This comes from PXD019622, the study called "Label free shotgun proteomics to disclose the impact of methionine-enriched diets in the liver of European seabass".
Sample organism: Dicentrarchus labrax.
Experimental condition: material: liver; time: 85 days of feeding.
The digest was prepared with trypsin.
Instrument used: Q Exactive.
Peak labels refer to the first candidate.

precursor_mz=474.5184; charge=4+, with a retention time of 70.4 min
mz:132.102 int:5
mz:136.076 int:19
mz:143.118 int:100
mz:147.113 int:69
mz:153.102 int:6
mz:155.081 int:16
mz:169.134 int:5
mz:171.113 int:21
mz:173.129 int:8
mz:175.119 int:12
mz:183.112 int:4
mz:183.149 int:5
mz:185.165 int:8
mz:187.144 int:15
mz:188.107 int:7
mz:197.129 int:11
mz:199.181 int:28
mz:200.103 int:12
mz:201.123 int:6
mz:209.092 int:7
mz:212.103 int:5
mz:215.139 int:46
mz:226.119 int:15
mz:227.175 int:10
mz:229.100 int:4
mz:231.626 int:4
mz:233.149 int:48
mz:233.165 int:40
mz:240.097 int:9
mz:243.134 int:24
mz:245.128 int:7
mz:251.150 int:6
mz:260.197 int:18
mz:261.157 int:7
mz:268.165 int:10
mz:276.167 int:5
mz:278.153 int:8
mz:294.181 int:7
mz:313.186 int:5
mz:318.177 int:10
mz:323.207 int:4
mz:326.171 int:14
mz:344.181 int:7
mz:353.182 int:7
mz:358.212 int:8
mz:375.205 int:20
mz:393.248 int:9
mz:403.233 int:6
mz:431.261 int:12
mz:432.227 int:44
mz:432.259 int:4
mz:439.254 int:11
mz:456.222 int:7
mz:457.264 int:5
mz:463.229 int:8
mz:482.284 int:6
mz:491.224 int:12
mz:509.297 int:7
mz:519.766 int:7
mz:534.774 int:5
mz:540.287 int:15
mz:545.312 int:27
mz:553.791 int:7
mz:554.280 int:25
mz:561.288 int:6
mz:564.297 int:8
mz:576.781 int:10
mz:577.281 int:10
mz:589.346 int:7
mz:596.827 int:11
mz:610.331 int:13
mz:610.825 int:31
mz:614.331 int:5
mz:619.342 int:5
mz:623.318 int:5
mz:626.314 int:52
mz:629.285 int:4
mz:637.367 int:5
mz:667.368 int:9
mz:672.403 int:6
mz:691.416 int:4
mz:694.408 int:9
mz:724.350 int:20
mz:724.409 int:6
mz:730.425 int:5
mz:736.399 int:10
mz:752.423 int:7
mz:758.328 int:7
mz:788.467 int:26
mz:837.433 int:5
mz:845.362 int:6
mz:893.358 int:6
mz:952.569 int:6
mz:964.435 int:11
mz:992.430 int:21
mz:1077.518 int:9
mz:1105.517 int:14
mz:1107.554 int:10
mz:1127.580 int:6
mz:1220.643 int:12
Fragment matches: 136.076 = imm. Y; 147.113 = y(1); 188.107 = y(3)^2+; 240.097 = b(2)-18; 268.165 = int(LGP); 278.153 = y(2); 353.182 = b(3)-18; 375.205 = y(3); 432.227 = y(4); 456.222 = b(7)-17^2+; 491.224 = b(4)-17; 545.312 = y(5); 553.791 = b(9)-18^2+; 554.280 = b(9)-17^2+; 610.331 = b(10)-18^2+; 610.825 = b(10)-17^2+; 619.342 = b(10)^2+; 667.368 = b(11)-17^2+; 694.408 = y(12)^2+; 752.423 = b(13)-17^2+; 1107.554 = b(9)-17; 1220.643 = b(10)-17
Plausible peptides: {"QEIHYTRPVIILGPMK": "high"}
Mods: none; Molecular formula: C87H143N23O22S; Theoretical neutral mass: 1894.0499 Da; Mass error: -2.8 ppm; Intensity explained: 28%; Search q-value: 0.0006; Measured neutral mass: 1894.044 Da